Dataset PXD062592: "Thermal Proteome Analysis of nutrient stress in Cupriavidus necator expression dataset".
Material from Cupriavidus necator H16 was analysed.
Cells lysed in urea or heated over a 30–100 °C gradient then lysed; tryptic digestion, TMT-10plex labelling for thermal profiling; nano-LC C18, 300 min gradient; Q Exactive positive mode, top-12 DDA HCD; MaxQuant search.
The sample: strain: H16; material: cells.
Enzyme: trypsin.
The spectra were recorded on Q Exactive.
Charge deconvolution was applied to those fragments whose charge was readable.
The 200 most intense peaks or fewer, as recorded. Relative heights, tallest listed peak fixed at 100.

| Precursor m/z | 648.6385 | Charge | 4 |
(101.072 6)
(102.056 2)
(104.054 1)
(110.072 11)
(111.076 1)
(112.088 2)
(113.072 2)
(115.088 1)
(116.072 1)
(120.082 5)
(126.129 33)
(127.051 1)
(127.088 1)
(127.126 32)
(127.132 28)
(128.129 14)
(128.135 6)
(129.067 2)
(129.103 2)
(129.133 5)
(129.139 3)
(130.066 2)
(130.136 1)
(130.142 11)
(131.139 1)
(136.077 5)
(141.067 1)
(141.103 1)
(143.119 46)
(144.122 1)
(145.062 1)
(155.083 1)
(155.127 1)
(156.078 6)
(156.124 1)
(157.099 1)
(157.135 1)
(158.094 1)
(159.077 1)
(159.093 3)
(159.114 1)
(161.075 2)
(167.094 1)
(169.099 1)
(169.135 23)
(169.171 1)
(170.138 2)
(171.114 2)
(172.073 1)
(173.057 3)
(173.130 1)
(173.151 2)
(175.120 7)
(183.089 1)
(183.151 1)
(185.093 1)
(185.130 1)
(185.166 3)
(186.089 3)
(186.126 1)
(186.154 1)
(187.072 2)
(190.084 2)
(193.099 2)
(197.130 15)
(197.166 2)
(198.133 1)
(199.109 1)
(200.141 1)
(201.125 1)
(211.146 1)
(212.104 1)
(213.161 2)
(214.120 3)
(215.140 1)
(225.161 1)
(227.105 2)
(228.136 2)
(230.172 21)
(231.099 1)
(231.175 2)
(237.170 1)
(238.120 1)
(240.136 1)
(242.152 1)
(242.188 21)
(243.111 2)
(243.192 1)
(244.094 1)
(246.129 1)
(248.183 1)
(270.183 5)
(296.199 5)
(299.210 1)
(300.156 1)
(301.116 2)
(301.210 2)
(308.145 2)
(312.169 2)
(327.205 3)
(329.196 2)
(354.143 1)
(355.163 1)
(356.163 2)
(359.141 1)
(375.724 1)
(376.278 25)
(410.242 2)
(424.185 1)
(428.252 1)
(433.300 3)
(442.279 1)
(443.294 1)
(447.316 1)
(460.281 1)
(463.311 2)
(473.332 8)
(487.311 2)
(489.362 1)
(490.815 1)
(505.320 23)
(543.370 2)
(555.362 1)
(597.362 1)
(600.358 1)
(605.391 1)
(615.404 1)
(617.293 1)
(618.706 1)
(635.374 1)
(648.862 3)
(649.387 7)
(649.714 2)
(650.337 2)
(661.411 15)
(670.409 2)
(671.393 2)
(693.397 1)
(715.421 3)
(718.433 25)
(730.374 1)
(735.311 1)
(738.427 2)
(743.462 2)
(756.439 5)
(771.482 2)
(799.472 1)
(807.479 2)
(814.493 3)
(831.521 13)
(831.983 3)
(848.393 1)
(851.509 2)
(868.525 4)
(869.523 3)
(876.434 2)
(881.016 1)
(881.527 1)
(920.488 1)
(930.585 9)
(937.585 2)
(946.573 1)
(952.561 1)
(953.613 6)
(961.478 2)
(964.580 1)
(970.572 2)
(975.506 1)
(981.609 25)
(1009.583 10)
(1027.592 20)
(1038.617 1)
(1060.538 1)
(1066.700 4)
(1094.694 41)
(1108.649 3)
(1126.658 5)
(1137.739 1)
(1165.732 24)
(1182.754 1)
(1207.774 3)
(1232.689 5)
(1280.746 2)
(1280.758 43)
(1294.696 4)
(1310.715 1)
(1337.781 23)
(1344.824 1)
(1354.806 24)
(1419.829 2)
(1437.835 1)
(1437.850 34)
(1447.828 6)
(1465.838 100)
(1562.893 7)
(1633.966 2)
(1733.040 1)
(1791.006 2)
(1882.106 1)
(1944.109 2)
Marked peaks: 101.072 (Q immonium); 102.056 (E immonium); 112.088 (R-17 immonium); 126.129 (reporter ion); 127.126 (reporter ion); 127.132 (reporter ion); 128.129 (reporter ion); 128.135 (reporter ion); 129.067 (int GA); 129.103 (int VG-28); 129.133 (reporter ion); 129.139 (reporter ion); 130.136 (reporter ion); 130.142 (reporter ion); 131.139 (reporter ion); 143.119 (int IG-28); 144.122 (int IG-28 13C); 145.062 (int DG-28); 157.099 (int VG); 157.135 (int IA-28); 158.094 (int GQ-28); 159.077 (int AD-28); 169.135 (int PV-28); 170.138 (int PV-28 13C); 171.114 (int IG); 173.057 (int DG); 185.130 (int IA); 185.166 (int VI-28); 186.089 (int GQ); 187.072 (int AD); 197.130 (int PV); 198.133 (int PV 13C); 213.161 (int VI); 214.120 (int GGV); 215.140 (int TL); 228.136 (int VGA); 230.172 (tag ion); 231.175 (tag ion 13C); 244.094 (int ADG); 270.183 (int VIG); 296.199 (int PVV); 300.156 (int IAD); 301.116 (int DGQ); 327.205 (int VIGG); 375.724 (b6-17^2); 376.278 (y1); 443.294 (b2); 487.311 (y2-18); 505.320 (y2); 661.411 (y4); 718.433 (y5); 814.493 (y6-17); 831.521 (y6); 868.525 (b7); 869.523 (b7 13C); 881.016 (b16^2); 930.585 (y7); 953.613 (a8); 964.580 (b8-17); 981.609 (b8); 1066.700 (a9); 1094.694 (b9); 1108.649 (b21^2); 1137.739 (a10); 1165.732 (b10); 1280.758 (b11); 1337.781 (b12); 1437.850 (a13); 1447.828 (b13-18); 1465.838 (b13); 1562.893 (b14)
Putative peptide: [+229.1629]-GRPVGATLIADGQPVVIGGVEK[+229.1629]
Certainty: 99%
Modified residues: a TMT 6/10/11-plex tag on the N-terminus and a TMT 6/10/11-plex tag on K22
Chemical formula: C110[13C]8H201N29[15N]2O33
Precursor mass error: +1.4 ppm
Bonds covered: 15 of 21
Protein's organism: Cupriavidus necator